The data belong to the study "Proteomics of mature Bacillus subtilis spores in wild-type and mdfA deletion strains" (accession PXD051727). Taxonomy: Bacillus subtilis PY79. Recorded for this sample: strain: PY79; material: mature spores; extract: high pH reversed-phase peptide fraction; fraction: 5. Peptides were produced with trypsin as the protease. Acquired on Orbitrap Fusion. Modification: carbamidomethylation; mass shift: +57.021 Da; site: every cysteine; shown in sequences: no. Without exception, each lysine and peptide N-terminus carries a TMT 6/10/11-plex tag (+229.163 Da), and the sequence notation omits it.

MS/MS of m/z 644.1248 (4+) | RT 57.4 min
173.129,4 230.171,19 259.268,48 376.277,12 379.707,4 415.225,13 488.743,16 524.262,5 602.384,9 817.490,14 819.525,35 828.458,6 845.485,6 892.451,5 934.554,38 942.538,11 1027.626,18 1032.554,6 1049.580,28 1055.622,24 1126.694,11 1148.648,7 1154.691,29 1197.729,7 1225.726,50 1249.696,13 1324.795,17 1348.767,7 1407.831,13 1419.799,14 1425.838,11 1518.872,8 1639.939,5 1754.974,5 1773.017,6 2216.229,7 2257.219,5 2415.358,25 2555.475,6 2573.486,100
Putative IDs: {"YRPQAPIVAVTVN[Deamidated]DSISRK": 0.98}
Mods: deamidation on N13; Chemical formula: C109[13C]8H195N29[15N]2O33; Calculated mass: 2572.4743 Da; Matched intensity: 78%; Cleavages seen: 11 of 18; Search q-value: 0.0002; From protein: Pyruvate kinase (pyk, P80885); Position in protein: 392-410; Species: Bacillus subtilis; Measured neutral mass: 2572.470 Da; Order not fixed by the main ion series: Y1-A5, S15-R18
Peak annotations:
376.28	y1
819.53	y5
934.55	y6
1049.58	y7
1148.65	y8
1249.70	y9
1348.77	y10
1419.80	y11
1518.87	y12
845.49	b5
942.54	b6
1055.62	b7
1154.69	b8
1225.73	b9
1324.80	b10
1425.84	b11
1639.94	b13
1754.97	b14
602.38	y3-NH3
1032.55	y7-NH3
828.46	b5-NH3
1407.83	b11-H2O
817.49	a5
1027.63	a7
1126.69	a8
1197.73	a9
2573.49	parent
230.17	tag ion